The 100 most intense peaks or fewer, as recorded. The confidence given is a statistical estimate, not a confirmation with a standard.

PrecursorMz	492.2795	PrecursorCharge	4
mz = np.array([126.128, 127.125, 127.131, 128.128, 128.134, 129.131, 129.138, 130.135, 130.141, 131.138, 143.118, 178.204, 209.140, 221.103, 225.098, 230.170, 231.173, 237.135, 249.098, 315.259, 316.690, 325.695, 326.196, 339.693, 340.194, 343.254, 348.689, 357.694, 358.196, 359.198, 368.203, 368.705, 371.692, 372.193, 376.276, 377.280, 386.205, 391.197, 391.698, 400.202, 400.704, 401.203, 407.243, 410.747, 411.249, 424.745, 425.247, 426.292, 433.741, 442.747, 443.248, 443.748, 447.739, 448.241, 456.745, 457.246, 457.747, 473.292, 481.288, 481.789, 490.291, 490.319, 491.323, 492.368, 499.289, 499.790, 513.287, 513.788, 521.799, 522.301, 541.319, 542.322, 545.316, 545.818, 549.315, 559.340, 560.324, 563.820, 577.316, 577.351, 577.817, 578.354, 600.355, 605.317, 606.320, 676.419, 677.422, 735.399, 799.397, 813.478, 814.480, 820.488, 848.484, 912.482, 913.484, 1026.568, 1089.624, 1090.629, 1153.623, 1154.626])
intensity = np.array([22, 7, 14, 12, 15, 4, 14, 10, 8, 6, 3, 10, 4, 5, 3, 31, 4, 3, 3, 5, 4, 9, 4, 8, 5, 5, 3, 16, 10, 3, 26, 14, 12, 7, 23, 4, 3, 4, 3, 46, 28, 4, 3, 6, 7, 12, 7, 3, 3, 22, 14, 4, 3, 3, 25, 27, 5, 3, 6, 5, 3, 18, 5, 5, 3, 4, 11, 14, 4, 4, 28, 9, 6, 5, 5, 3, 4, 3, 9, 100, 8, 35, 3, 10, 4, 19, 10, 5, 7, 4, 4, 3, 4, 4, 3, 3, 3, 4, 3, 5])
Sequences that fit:
1) [TMT6plex]-LM[Oxidation]DHGIIQHVSNK[TMT6plex] 99%
Formula: C80[13C]8H146N22[15N]2O24S; Share of listed intensity explained: 72%; Backbone bonds with an ion: 12 of 12; Precursor neutral mass: 1965.089 Da; Order not shown by the fragments: none
Interpreted peaks: 126.128 = reporter ion, 127.125 = reporter ion, 127.131 = reporter ion, 128.128 = reporter ion, 128.134 = reporter ion, 129.131 = reporter ion, 129.138 = reporter ion, 130.135 = reporter ion, 130.141 = reporter ion, 131.138 = reporter ion, 209.140 = internal HV-28, 230.170 = whole tag, 231.173 = whole tag M+1, 237.135 = internal HV, 315.259 = a1, 343.254 = b1, 371.692 = b4^2+, 372.193 = b4^2+ M+1, 376.276 = y1, 377.280 = y1 M+1, 391.197 = b5-18^2+, 391.698 = b5-18^2+ M+1, 400.202 = b5^2+, 400.704 = b5^2+ M+1, 401.203 = b5^2+ M+2, 407.243 = y5^2+, 426.292 = b2-64, 447.739 = b6-18^2+, 448.241 = b6-18^2+ M+1, 456.745 = b6^2+, 457.246 = b6^2+ M+1, 457.747 = b6^2+ M+2, 473.292 = y2-17, 490.291 = b2, 490.319 = y2, 491.323 = y2 M+1, 513.287 = b7^2+, 513.788 = b7^2+ M+1, 541.319 = b3-64, 542.322 = b3-64 M+1, 559.340 = y3-18, 560.324 = y3-17, 577.316 = b8^2+, 577.351 = y3, 577.817 = b8^2+ M+1, 578.354 = y3 M+1, 605.317 = b3, 606.320 = b3 M+1, 676.419 = y4, 677.422 = y4 M+1, 735.399 = b5-64, 799.397 = b5, 813.478 = y5, 814.480 = y5 M+1, 848.484 = b6-64, 912.482 = b6, 913.484 = b6 M+1, 1089.624 = b8-64, 1153.623 = b8

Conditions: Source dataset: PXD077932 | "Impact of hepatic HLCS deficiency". The sample originates from Mus musculus. Experimental condition: run type: fraction series; material: liver; genotype: Hlcs floxed; time: 24 h fasted; tmt mix: eGFP-injected control and iCre-injected Hlcs liver knockout; fraction: 8. Protein digestion was performed with trypsin. How were the spectra acquired? On Orbitrap Fusion Lumos, using HCD.